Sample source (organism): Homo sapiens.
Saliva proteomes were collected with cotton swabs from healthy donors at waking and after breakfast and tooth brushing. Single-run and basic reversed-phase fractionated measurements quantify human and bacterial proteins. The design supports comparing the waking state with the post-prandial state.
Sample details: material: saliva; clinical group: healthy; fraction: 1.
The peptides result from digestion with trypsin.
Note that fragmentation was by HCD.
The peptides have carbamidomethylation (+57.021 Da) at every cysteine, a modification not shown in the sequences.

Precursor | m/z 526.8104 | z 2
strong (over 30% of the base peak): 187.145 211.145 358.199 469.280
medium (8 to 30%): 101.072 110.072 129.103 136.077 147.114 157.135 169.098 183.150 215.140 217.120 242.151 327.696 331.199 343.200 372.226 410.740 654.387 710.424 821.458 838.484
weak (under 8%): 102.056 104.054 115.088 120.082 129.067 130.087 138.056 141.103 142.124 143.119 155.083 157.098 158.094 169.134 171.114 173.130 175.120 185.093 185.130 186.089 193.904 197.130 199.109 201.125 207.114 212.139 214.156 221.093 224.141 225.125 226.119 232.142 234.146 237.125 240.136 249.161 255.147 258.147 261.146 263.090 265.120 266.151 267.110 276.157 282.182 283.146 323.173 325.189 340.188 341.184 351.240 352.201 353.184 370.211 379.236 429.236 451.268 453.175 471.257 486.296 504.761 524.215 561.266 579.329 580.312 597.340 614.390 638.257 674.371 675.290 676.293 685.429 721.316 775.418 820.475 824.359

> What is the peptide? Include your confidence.
TIQLQPPQK
Posterior probability: 0.99

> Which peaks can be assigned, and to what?
- immonium Q, 101.07
- y1-H2O, 129.10
- y1-NH3, 130.09
- y1, 147.11
- a2, 187.15
- b2-H2O, 197.13
- b2, 215.14
- y2-NH3, 258.15
- QPP internal, 323.17
- b3-H2O, 325.19
- b3, 343.20
- QLQ internal, 370.21
- y3, 372.23
- y4-H2O, 451.27
- y4, 469.28
- y5-NH3, 580.31
- y5, 597.34
- y6, 710.42
- y7-NH3, 821.46
- y7, 838.48

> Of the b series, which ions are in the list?
b2 and b3.

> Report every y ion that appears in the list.
y1, y3, y4, y5, y6 and y7.